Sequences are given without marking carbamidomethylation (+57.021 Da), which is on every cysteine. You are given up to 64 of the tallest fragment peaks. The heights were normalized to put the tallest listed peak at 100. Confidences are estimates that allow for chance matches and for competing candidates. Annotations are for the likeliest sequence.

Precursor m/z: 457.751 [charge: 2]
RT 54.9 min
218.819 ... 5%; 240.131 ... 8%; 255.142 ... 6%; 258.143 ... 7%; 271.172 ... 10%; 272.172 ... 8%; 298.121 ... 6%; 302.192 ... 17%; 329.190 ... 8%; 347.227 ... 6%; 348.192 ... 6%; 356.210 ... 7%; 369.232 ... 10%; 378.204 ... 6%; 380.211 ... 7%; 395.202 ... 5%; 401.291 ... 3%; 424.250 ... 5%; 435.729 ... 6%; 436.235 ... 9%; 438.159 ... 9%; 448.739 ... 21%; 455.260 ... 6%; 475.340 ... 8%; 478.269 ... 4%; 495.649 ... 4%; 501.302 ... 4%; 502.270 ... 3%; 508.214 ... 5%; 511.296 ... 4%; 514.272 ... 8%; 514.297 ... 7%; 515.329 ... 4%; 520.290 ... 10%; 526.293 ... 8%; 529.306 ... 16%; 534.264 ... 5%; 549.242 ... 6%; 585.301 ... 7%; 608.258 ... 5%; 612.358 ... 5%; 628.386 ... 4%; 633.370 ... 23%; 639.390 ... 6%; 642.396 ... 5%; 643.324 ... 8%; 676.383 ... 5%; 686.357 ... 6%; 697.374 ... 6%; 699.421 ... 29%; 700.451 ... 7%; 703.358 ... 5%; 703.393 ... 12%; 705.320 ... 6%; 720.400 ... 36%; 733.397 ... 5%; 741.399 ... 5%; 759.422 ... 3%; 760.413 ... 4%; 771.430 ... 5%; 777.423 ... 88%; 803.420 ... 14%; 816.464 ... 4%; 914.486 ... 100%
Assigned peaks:
mz,ion
272.17,y2 +PR
520.29,y4 +FT
633.37,y5 +I
720.40,y6 +S
777.42,y7 +G
395.20,b4
643.32,b6 +FT
255.14,y2-NH3
502.27,y4-H2O
759.42,y7-H2O
380.21,y7-H2O++
448.74,prec-H2O++
914.49,prec
258.14,internal GSI
348.19,internal SIF
Sequence: HGSIFTPR
Estimated probability: 90%
Modified residues: none | Formula: C41H63N13O11 | Backbone bonds with an ion: 5 of 7 | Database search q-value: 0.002 | Termini: one end was not made by the enzyme | Order taken from the database: F5-T6, P7-R8

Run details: Sample: Flavobacterium johnsoniae. The sample: medium: CYE medium. Digest: trypsin. Spectra from timsTOF Pro.